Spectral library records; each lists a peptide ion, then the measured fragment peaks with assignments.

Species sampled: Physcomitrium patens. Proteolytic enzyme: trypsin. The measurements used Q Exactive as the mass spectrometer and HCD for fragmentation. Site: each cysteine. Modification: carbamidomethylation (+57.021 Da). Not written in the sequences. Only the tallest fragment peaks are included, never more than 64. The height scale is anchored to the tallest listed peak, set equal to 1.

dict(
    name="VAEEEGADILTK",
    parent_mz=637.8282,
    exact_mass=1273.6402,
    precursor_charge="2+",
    peaks=[(101.07, 0.166), (102.06, 0.126, "Imm-E"), (129.10, 0.099, "y1-H2O"), (130.09, 0.051, "y1-NH3"), (143.12, 0.604, "a2"), (145.10, 0.628), (147.11, 0.085, "y1"), (155.08, 0.043), (164.99, 0.038), (166.05, 0.044), (171.11, 0.679, "b2"), (173.09, 1.000), (173.11, 0.084), (175.12, 0.059), (201.09, 0.193), (213.09, 0.052), (215.14, 0.065), (227.14, 0.139), (241.08, 0.113), (248.16, 0.112, "y2"), (254.15, 0.051), (258.14, 0.060), (259.09, 0.148), (272.16, 0.351, "a3"), (279.45, 0.043), (298.44, 0.040), (300.16, 0.100, "b3"), (330.13, 0.079, "AEE internal"), (343.20, 0.059), (357.18, 0.071, "GADI internal"), (361.24, 0.180, "y3"), (389.21, 0.235), (474.33, 0.106, "y4"), (484.23, 0.057), (493.27, 0.056), (502.30, 0.237), (527.24, 0.050), (542.81, 0.047), (589.36, 0.076, "y5"), (615.39, 0.061), (631.22, 0.050), (716.43, 0.139), (717.42, 0.376, "y7"), (744.31, 0.053), (752.65, 0.048), (831.46, 0.131), (846.46, 0.186, "y8"), (932.51, 0.328), (957.49, 0.051, "y9-H2O"), (975.50, 0.214, "y9"), (976.49, 0.062), (985.53, 0.067), (1003.54, 0.435), (1102.61, 0.139), (1103.62, 0.056), (1104.54, 0.193, "y10"), (1175.57, 0.138, "y11")]
)
How sure: very strong

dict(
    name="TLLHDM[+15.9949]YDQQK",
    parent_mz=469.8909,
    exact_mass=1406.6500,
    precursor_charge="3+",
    peaks=[(101.07, 0.432, "Imm-Q"), (102.06, 0.055), (110.07, 0.176, "Imm-H"), (120.08, 0.966), (129.07, 0.061), (129.10, 0.223, "y1-H2O"), (130.09, 0.098, "y1-NH3"), (131.10, 0.052), (133.06, 0.327), (136.08, 0.115, "Imm-Y"), (142.12, 0.055), (143.12, 0.064), (145.08, 0.119), (147.11, 0.167, "y1"), (155.08, 0.114), (159.08, 0.090), (166.06, 0.095), (169.13, 0.096), (171.13, 0.158), (176.11, 0.327), (179.11, 0.057), (183.08, 0.123), (187.14, 1.000, "a2"), (199.12, 0.095), (200.10, 0.074), (213.14, 0.060), (215.14, 0.109, "b2"), (221.13, 0.291), (223.16, 0.067), (234.12, 0.083), (249.12, 0.096), (251.15, 0.246), (258.14, 0.112, "y2-NH3"), (259.16, 0.082), (275.17, 0.060, "y2"), (301.19, 0.176), (305.70, 0.075), (311.13, 0.112), (340.66, 0.352), (341.16, 0.722, "y5++"), (360.72, 0.076), (366.18, 0.107, "LHD internal"), (367.18, 0.131), (386.20, 0.073, "y3-NH3"), (414.27, 0.108), (482.20, 0.056), (483.20, 0.196), (508.72, 0.137, "y8-CH4SO++"), (540.72, 0.238, "y8++"), (565.27, 0.102, "y9-CH4SO++"), (582.27, 0.053), (583.27, 0.146), (597.27, 0.245, "y9++"), (610.39, 0.505), (653.81, 0.073, "y10++"), (679.33, 0.074), (680.32, 0.399), (681.32, 0.924, "y5"), (689.35, 0.330), (706.34, 0.055), (721.42, 0.061), (790.39, 0.175), (879.38, 0.100, "y7-CH4SO"), (943.38, 0.152, "y7")]
)
How sure: very strong

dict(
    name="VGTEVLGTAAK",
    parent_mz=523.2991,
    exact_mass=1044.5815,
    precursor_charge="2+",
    peaks=[(102.06, 0.141, "Imm-E"), (103.05, 0.143), (103.07, 0.129), (113.06, 0.130), (120.08, 0.242), (121.08, 1.000), (129.10, 0.295, "a2"), (131.08, 0.123), (131.10, 0.204), (134.04, 0.209), (145.11, 0.193), (147.11, 0.175, "y1"), (157.06, 0.128), (157.10, 0.250, "b2"), (159.13, 0.142), (167.05, 0.182), (171.15, 0.302), (175.12, 0.160), (183.05, 0.188), (187.05, 0.142), (187.09, 0.133), (189.07, 0.183), (201.06, 0.109), (201.12, 0.109, "y2-NH3"), (212.14, 0.117), (213.09, 0.112), (217.13, 0.134), (219.08, 0.848), (231.10, 0.326), (240.13, 0.111, "b3-H2O"), (247.07, 0.668), (258.14, 0.149, "b3"), (292.09, 0.243), (314.17, 0.150), (330.17, 0.135, "TEV internal"), (339.17, 0.229), (369.18, 0.208, "b4-H2O"), (436.24, 0.152, "y9-H2O++"), (447.25, 0.552, "y5"), (453.25, 0.169), (464.76, 0.487, "y10-H2O++"), (501.05, 0.110), (505.28, 0.111), (514.29, 0.289, "p-H2O++"), (519.27, 0.111), (553.31, 0.281), (560.34, 0.734, "y6"), (631.32, 0.213), (634.30, 0.121), (635.29, 0.282), (659.41, 0.804, "y7"), (669.34, 0.123), (683.30, 0.275), (719.33, 0.132), (726.36, 0.129), (727.36, 0.459), (788.45, 0.319, "y8"), (798.40, 0.141), (799.40, 0.645), (800.39, 0.162), (846.42, 0.212), (889.50, 0.178, "y9"), (928.51, 0.121, "y10-H2O"), (946.52, 0.528, "y10")]
)
How sure: very strong

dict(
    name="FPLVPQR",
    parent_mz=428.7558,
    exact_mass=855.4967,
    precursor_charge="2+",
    peaks=[(104.05, 0.049), (120.08, 0.357, "Imm-F"), (121.08, 0.238), (123.76, 0.051), (136.08, 0.216), (147.08, 0.049), (171.13, 0.072), (173.13, 0.087), (175.12, 0.159, "y1"), (183.15, 0.217), (185.16, 0.192), (185.45, 0.045), (193.11, 0.053), (208.95, 0.182), (211.14, 0.301), (213.16, 0.146), (216.10, 0.168), (217.13, 0.148, "a2"), (229.15, 1.000), (235.12, 0.406), (235.14, 0.179), (245.13, 0.091, "b2"), (319.14, 0.043), (355.22, 0.323, "y6++"), (358.21, 0.048, "b3"), (359.03, 0.067), (367.90, 0.049), (400.23, 0.489, "y3"), (411.18, 0.052), (499.30, 0.304, "y4"), (500.30, 0.076), (612.38, 0.372, "y5"), (709.44, 0.090, "y6")]
)
How sure: very strong